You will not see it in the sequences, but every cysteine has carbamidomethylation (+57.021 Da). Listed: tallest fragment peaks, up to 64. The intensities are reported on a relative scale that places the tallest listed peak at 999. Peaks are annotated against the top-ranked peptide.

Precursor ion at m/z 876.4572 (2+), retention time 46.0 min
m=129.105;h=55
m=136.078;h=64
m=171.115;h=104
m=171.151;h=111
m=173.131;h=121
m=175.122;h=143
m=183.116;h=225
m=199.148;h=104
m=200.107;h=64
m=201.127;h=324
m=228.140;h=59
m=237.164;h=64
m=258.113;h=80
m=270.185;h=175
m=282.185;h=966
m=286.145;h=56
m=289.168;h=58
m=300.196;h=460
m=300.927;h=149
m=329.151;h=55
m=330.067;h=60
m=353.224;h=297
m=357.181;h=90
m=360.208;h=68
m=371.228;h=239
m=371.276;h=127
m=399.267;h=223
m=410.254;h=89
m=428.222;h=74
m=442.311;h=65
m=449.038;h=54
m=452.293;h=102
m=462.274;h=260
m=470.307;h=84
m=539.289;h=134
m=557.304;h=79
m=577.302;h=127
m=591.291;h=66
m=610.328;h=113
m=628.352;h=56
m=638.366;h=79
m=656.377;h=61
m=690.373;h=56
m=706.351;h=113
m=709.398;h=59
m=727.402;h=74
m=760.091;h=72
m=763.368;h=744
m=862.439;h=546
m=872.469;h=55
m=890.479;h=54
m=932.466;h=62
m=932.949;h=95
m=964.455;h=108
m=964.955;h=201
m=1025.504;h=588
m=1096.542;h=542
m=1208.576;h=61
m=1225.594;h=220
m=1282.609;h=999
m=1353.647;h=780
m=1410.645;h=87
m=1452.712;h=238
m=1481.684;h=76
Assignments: y1 +R at 175.12 | y4 +SSI at 462.27 | y5 +D at 577.30 | y6 +E at 706.35 | y7 +G at 763.37 | y8 +V at 862.44 | y9 +Y at 1025.50 | y10 +A at 1096.54 | y11 +E at 1225.59 | y12 +G at 1282.61 | y13 +A at 1353.65 | y14 +V at 1452.71 | b2 +VT at 201.13 | b3 +V at 300.20 | b4 +V at 399.27 | b5 +A at 470.31 | b7 +GE at 656.38 | b8 +A at 727.40 | b9 +Y at 890.48 | b2-H2O at 183.12 | b3-H2O at 282.19 | b5-H2O at 452.29 | b7-H2O at 638.37 | b8-H2O at 709.40 | b9-H2O at 872.47 | a2 at 173.13 | a5 at 442.31 | int(VA) at 171.12 | int(VV-CO) at 171.15 | int(VV) at 199.15 | int(AGE) at 258.11 | int(VVA) at 270.19 | int(VGE) at 286.15 | int(AGEA) at 329.15 | int(VAGE) at 357.18 | imm Y at 136.08
Candidate peptides:
1. VTVVAGEAYVGEDSSIR 0.99
PTMs: none | Monoisotopic mass: 1750.8737 Da | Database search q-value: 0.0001 | Precursor neutral mass: 1750.900 Da

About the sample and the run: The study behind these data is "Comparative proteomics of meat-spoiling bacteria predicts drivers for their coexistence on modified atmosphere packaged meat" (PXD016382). The sample: material: bacterial cells; medium: meat simulation medium; time: exponential growth phase. Digestion was done with trypsin. Instrument = Q Exactive HF-X; fragmentation = HCD.